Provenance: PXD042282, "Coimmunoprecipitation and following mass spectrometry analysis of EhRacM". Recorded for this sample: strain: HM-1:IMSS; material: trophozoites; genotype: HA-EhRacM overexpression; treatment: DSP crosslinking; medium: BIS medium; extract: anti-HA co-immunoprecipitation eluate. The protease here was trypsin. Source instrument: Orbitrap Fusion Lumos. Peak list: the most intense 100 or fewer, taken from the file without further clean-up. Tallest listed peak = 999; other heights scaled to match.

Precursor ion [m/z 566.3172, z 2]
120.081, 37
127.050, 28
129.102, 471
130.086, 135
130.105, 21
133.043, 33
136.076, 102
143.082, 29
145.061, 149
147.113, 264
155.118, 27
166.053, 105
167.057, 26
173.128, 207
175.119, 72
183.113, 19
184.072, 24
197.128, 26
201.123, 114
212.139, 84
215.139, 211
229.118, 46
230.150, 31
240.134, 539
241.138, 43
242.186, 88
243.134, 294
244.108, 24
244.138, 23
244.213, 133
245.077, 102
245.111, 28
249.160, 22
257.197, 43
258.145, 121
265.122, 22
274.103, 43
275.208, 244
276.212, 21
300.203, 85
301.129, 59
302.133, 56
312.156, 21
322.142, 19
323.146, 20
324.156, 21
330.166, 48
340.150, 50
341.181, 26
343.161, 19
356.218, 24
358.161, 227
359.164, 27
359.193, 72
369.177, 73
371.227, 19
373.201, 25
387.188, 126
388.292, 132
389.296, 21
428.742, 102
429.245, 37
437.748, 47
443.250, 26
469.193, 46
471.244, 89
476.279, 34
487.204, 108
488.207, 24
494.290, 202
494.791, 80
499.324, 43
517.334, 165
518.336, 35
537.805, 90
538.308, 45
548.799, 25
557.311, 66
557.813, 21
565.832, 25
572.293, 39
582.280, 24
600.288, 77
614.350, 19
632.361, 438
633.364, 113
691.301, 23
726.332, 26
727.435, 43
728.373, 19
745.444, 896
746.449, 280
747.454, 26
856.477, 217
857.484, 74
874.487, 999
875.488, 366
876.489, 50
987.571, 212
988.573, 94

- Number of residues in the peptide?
  Length: 9 residues.

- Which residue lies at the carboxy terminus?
  K = lysine.

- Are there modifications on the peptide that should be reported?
  No modification to report.

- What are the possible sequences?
  EKEILDEKK (probable)

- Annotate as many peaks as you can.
  129.102 → y1-H2O
130.086 → y1-NH3
130.105 → y1-H2O M+1
147.113 → y1
201.123 → internal-LD-CO
215.139 → internal-EI-CO
229.118 → internal-LD
230.150 → a2
240.134 → b2-H2O
241.138 → b2-H2O M+1
243.134 → internal-EI
244.138 → internal-EI M+1
245.077 → internal-DE
257.197 → y2-H2O
258.145 → b2
275.208 → y2
276.212 → y2 M+1
340.150 → internal-LDE-H2O
356.218 → internal-EIL
358.161 → internal-LDE
359.164 → internal-LDE M+1
359.193 → a3
369.177 → b3-H2O
371.227 → internal-KEI
387.188 → b3
428.742 → y7-H2O²⁺
429.245 → y7-H2O²⁺ M+1
437.748 → y7²⁺
471.244 → internal-EILD
557.311 → prec-H2O²⁺
557.813 → prec-H2O²⁺ M+1
614.350 → y5-H2O
632.361 → y5
633.364 → y5 M+1
727.435 → y6-H2O
745.444 → y6
746.449 → y6 M+1
747.454 → y6 M+2
856.477 → y7-H2O
857.484 → y7-H2O M+1
874.487 → y7
875.488 → y7 M+1
876.489 → y7 M+2

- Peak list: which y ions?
  y1, y2, y5, y6 and y7.

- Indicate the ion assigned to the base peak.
  The signal at m/z 874.487 is annotated y7: the last 7 residues (EILDEKK), charge 1+.

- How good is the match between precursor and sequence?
  By calculation the m/z is 566.3164, which means an error of +1.4 ppm.